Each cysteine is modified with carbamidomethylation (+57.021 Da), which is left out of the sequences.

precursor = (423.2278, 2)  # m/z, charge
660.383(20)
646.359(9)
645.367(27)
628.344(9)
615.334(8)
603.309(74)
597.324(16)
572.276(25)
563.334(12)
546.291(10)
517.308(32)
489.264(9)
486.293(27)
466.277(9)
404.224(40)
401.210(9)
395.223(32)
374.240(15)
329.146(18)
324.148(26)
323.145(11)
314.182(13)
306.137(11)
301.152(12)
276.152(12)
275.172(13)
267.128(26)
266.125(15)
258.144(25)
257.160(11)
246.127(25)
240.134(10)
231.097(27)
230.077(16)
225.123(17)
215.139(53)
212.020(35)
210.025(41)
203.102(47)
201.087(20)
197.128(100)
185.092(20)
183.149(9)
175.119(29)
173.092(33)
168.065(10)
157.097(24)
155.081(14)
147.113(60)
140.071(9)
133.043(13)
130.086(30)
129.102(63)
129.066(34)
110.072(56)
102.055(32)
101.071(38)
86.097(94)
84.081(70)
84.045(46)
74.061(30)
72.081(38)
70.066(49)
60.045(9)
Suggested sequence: AEQLSAAR
Match probability: 95%
PTMs: none
Chemical formula: C34H60N12O13
Calculated monoisotopic mass: 844.4403 Da
Error: +0.9 ppm
Explained intensity: 25%
Backbone bonds with an ion: 4 of 7
Protein match: Spectrin beta chain, erythrocytic (Sptb, P15508)
Protein's organism: Mus musculus
Residues whose order the peaks leave open: A1-E2, S5-A7
Interpreted peaks: 86.097 = Imm-L/I, 84.045 = Imm-E-H2O, 404.224 = y_4, 101.071 = Imm-Q, 173.092 = a_2, 102.055 = Imm-E, 517.308 = y_5, 175.119 = y_1, 645.367 = y_6, 201.087 = b_2, 329.146 = b_3, 314.182 = y_6-H2O++, 301.152 = a_3, 628.344 = y_6-NH3, 60.045 = Imm-S

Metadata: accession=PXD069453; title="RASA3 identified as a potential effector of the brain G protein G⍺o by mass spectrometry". Species: Mus musculus. The protease here was trypsin. Instrument: Q Exactive Plus (fragmentation by HCD).